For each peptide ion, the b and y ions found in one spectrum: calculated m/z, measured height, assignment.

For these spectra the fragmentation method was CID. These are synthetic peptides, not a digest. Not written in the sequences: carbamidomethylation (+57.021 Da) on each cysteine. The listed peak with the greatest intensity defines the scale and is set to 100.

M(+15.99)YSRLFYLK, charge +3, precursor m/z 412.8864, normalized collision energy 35
147.113[12] y1;212.134[9] y3 2+;260.197[13] y2;277.623[8] b4 2+;285.668[11] y4 2+;
311.106[9] b2;334.165[8] b5 2+;342.210[3] y5 2+;398.138[15] b3;407.699[56] b6 2+;
420.261[12] y6 2+;423.260[66] y3;463.777[100] y7 2+;489.231[17] b7 2+;545.308[99] y8 2+;
545.773[99] b8 2+;554.239[9] b4;570.329[20] y4;667.323[3] b5;683.413[4] y5;
814.392[2] b6;977.455[3] b7

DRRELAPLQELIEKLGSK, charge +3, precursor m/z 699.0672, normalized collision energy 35
214.622[1] b3 2+;234.145[1] y2;272.135[1] b2;279.143[2] b4 2+;291.166[5] y3;
331.198[1] y6 2+;335.685[1] b5 2+;371.204[4] b6 2+;387.740[1] y7 2+;404.250[7] y4;
419.730[1] b7 2+;428.236[2] b3;444.282[2] y8 2+;476.272[4] b8 2+;508.803[1] y9 2+;
532.345[6] y5;540.301[9] b9 2+;557.279[2] b4;572.832[1] y10 2+;604.823[16] b10 2+;
629.374[3] y11 2+;661.365[100] b11 2+;661.388[100] y6;670.363[9] b5;677.901[9] y12 2+;
713.419[1] y13 2+;717.907[15] b12 2+;741.400[3] b6;769.961[3] y14 2+;774.472[9] y7;
782.428[40] b13 2+;834.483[2] y15 2+;838.453[5] b7;846.476[38] b14 2+;887.556[7] y8;
903.018[11] b15 2+;912.533[4] y16 2+;931.528[14] b16 2+;951.537[2] b8;975.044[14] b17 2+;
990.584[1] y17 2+;1016.599[4] y9;1079.596[1] b9;1144.657[2] y10;1208.638[1] b10;
1257.741[1] y11;1321.722[1] b11;1354.794[2] y12;1425.831[1] y13;1434.806[1] b12;
1538.915[1] y14;1563.849[1] b13;1667.958[1] y15

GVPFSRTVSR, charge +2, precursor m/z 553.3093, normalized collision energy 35
157.097[1] b2;175.119[10] y1;254.150[2] b3;262.151[4] y2;309.688[2] y5 2+;
353.204[5] y6 2+;361.219[3] y3;373.203[2] b7 2+;401.218[2] b4;422.737[2] b8 2+;
426.738[3] y7 2+;462.267[12] y4;466.253[6] b9 2+;475.264[100] y8 2+;488.250[6] b5;
524.799[3] y9 2+;618.368[4] y5;644.352[6] b6;705.400[3] y6;745.399[2] b7;
844.468[5] b8;852.469[3] y7;931.500[20] b9;949.521[16] y8;1048.590[1] y9

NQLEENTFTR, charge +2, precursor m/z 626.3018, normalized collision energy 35
175.119[1] y1;243.109[31] b2;276.167[7] y2;356.193[25] b3;423.235[11] y3;
448.709[1] y7 2+;485.235[16] b4;505.251[1] y8 2+;524.283[9] y4;569.280[6] y9 2+;
614.278[7] b5;638.326[16] y5;728.321[4] b6;767.368[37] y6;829.369[6] b7;
896.411[71] y7;976.437[3] b8;1009.495[100] y8;1077.485[3] b9

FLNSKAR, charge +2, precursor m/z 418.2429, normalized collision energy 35
175.119[11] y1;231.145[1] y4 2+;246.156[8] y2;261.160[20] b2;288.167[30] y5 2+;
331.187[2] b6 2+;344.709[24] y6 2+;374.251[9] y3;375.203[8] b3;461.283[24] y4;
462.235[7] b4;575.326[100] y5;590.330[3] b5;661.367[3] b6;688.410[11] y6

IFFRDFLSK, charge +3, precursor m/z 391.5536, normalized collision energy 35
117.576[1] y2 2+;147.113[1] y1;174.118[1] y3 2+;234.145[3] y2;247.652[1] y4 2+;
261.160[9] b2;282.668[1] b4 2+;305.166[1] y5 2+;340.182[1] b5 2+;347.229[1] y3;
383.216[1] y6 2+;408.228[1] b3;413.716[1] b6 2+;456.751[100] y7 2+;470.258[1] b7 2+;
494.297[1] y4;513.774[1] b8 2+;530.285[36] y8 2+;564.329[1] b4;609.324[1] y5;
679.356[1] b5;826.425[1] b6;912.494[1] y7;939.509[1] b7

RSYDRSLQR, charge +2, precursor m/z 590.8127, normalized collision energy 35
175.119[3] y1;244.140[1] b2;303.178[1] y2;383.186[2] b6 2+;407.204[2] b3;
416.262[2] y3;439.728[1] b7 2+;469.246[3] y7 2+;503.294[41] y4;503.757[41] b8 2+;
512.762[100] y8 2+;522.231[51] b4;659.395[38] y5;678.332[5] b5;774.422[1] y6;
878.448[1] b7;937.485[2] y7;1006.506[8] b8;1024.517[7] y8

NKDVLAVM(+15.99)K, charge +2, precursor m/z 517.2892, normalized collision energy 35
147.113[1] y1;243.145[16] b2;289.173[1] y5 2+;294.148[12] y2;321.184[1] b6 2+;
338.707[1] y6 2+;358.172[17] b3;393.217[9] y3;444.236[2] b8 2+;457.241[18] b4;
460.268[22] y8 2+;464.254[27] y4;570.325[11] b5;577.338[38] y5;641.362[8] b6;
676.406[40] y6;740.430[13] b7;791.433[100] y7;887.466[9] b8;919.528[1] y8